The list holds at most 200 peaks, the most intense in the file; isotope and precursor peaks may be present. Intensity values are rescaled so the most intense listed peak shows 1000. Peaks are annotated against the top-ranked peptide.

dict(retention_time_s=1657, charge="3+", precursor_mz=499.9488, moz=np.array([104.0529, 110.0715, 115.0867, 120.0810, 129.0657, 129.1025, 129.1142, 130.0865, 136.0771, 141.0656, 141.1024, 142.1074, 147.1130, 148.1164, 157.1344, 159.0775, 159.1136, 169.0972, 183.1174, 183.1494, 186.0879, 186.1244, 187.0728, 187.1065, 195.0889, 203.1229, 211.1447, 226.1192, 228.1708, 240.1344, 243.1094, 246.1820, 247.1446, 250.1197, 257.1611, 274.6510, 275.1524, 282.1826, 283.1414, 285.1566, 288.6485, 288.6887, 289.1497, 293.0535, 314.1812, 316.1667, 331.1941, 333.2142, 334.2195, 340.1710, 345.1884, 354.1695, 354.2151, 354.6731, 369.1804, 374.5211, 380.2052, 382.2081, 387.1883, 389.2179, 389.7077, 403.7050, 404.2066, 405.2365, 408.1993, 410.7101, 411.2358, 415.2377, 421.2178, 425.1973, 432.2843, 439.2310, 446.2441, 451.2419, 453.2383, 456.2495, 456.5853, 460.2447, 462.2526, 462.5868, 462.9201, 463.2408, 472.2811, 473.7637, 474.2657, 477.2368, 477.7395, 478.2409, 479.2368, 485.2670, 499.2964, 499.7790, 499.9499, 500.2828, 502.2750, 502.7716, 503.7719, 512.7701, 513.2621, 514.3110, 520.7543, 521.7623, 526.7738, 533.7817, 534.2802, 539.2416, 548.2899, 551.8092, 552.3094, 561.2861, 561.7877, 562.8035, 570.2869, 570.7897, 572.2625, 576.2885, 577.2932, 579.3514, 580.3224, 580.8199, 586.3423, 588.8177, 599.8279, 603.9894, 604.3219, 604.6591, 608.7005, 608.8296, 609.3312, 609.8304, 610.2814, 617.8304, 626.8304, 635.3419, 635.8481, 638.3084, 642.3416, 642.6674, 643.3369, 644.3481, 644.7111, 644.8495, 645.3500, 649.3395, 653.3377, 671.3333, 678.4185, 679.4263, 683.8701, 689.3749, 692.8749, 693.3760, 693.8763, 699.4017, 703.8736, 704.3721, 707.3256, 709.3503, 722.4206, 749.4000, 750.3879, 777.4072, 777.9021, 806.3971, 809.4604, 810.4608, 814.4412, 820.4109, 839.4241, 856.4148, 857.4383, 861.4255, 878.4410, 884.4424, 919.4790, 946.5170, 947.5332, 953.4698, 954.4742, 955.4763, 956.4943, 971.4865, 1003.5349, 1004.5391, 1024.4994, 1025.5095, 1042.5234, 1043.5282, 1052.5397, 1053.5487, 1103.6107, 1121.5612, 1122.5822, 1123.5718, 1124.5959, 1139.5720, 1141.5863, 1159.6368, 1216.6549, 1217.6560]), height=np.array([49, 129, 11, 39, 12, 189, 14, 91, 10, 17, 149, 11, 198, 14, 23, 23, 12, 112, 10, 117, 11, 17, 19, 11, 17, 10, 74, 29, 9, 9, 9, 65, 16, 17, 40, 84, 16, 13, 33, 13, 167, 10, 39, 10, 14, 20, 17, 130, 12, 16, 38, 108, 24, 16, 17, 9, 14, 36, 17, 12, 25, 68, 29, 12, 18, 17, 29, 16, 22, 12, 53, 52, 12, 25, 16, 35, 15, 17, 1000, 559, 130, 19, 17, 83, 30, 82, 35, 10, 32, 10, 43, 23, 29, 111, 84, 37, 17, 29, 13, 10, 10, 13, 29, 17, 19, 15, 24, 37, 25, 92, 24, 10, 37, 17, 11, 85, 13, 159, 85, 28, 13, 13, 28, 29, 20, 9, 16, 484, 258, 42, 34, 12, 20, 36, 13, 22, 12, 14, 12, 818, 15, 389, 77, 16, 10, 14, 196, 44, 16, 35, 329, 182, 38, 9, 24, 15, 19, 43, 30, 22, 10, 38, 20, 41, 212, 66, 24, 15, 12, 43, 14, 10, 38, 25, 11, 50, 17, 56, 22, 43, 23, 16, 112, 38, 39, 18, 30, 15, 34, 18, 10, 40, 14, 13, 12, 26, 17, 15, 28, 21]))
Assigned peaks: 462.2526 = y14(3+), 644.3481 = y13(2+), 462.5868 = y14(3+) M+1, 608.8296 = y12(2+), 644.8495 = y13(2+) M+1, 692.8749 = y14(2+), 609.3312 = y12(2+) M+1, 809.4604 = y7, 147.1130 = y1, 678.4185 = y6, 129.1025 = y1-H2O, 693.3760 = y14(2+) M+1, 579.3514 = y5, 141.1024 = internal PA-CO, 333.2142 = y3, 462.9201 = y14(3+) M+2, 110.0715 = immonium H, 183.1494 = a2, 1003.5349 = y9, 169.0972 = internal PA, 130.0865 = y1-NH3, 580.3224 = y11(2+), 502.2750 = y9(2+), 473.7637 = y8(2+), 645.3500 = y13(2+) M+2, 211.1447 = b2, 810.4608 = y7 M+1, 246.1820 = y2, 432.2843 = y4, 439.2310 = internal PAGGVG, 946.5170 = y8, 104.0529 = immonium M, 679.4263 = y6 M+1, 609.8304 = y12(2+) M+2, 120.0810 = immonium F, 345.1884 = b8(2+), 1004.5391 = y9 M+1, 693.8763 = y14(2+) M+2, 551.8092 = y10(2+), 635.3419 = y13-H2O(2+), 382.2081 = internal PAGGV, 689.3749 = b8, 283.1414 = internal PAGG, 474.2657 = y8(2+) M+1, 226.1192 = internal PAG, 499.9499 = precursor(3+), 580.8199 = y11(2+) M+1, 1216.6549 = y12, 599.8279 = y12-H2O(2+), 451.2419 = b10-H2O(2+), 552.3094 = y10(2+) M+1, 1217.6560 = y12 M+1, 626.8304 = b13(2+), 534.2802 = b11(2+) M+1, 460.2447 = b10(2+), 195.0889 = internal GH, 533.7817 = b11(2+), 410.7101 = b9(2+), 247.1446 = internal VF, 683.8701 = y14-H2O(2+), 1159.6368 = y11, 820.4109 = b9, 148.1164 = y1 M+1, 285.1566 = internal AGGV, 635.8481 = y13-H2O(2+) M+1, 282.1826 = b3, 617.8304 = b13-H2O(2+), 425.1973 = internal VGHM, 405.2365 = y7(2+), 334.2195 = y3 M+1, 159.1136 = internal VS-CO, 129.0657 = internal AG, 142.1074 = internal PA-CO M+1, 919.4790 = b10, 186.0879 = internal AGG, 187.1065 = internal VS, 228.1708 = y2-H2O
Best hit: LPAGGVGHMVFVSVK (confidence 99%)
Calculated mass: 1496.8174 Da
Matched intensity: 71%
Bond coverage: 14 of 14
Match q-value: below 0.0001
Measured neutral mass: 1496.825 Da

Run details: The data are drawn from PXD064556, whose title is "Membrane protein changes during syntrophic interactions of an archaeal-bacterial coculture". The study covers Nitratidesulfovibrio vulgaris str. Hildenborough and Methanococcus maripaludis S2. Sample conditions: treatment: monoculture; material: whole cells; medium: CCMA medium, anaerobic, 37 °C; time: stationary phase. The proteins were cleaved with trypsin. Acquisition: HCD on Orbitrap Exploris 480.